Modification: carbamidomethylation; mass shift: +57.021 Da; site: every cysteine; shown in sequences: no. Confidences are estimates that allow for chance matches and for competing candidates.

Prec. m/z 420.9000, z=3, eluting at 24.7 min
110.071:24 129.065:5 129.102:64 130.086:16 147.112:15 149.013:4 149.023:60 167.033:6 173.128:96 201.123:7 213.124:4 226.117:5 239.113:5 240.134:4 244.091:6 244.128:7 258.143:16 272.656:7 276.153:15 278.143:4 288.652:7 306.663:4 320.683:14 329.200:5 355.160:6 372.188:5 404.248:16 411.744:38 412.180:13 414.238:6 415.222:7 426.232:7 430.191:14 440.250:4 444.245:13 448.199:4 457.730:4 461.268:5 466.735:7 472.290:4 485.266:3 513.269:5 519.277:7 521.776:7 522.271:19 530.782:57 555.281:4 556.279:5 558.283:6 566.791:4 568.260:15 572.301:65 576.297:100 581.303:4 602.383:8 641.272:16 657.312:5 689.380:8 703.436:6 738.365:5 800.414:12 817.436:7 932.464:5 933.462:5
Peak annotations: 147.112 (y1 +K) | 276.153 (y2 +E) | 404.248 (y3 +K) | 519.277 (y4 +D) | 576.297 (y5 +G) | 288.652 (y5(2+)) | 689.380 (y6 +I) | 817.436 (y7 +Q) | 932.464 (y8 +N[Deamidated]) | 466.735 (y8(2+)) | 530.782 (y9(2+) +K) | 201.123 (b2 +SL) | 444.245 (b4 +KN[Deamidated]) | 572.301 (b5 +Q) | 129.102 (y1-H2O) | 130.086 (y1-NH3) | 258.143 (y2-H2O) | 558.283 (y5-H2O) | 800.414 (y7-NH3) | 457.730 (y8-H2O(2+)) | 521.776 (y9-H2O(2+)) | 522.271 (y9-NH3(2+)) | 426.232 (b4-H2O) | 278.143 (b5-NH3(2+)) | 173.128 (a2) | 415.222 (parent-NH3(3+)) | 244.091 (internal N[Deamidated]Q) | 244.128 (internal KN[Deamidated]) | 372.188 (internal KN[Deamidated]Q) | 430.191 (internal GDKE) | 485.266 (internal LKN[Deamidated]Q) | 933.462 (y8 iso1)
Sequence: SLKN[Deamidated]QIGDKEK - 90%
Modified residues: deamidation on N4
Monoisotopic mass: 1259.6721 Da
Source protein: Endoplasmic reticulum chaperone BiP (HSPA5, P11021)
Organism: Homo sapiens
Measured neutral mass: 1259.678 Da
Stretches of unproven order: S1-L2

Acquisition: This one is from Homo sapiens. The technique used to fragment the peptides was HCD.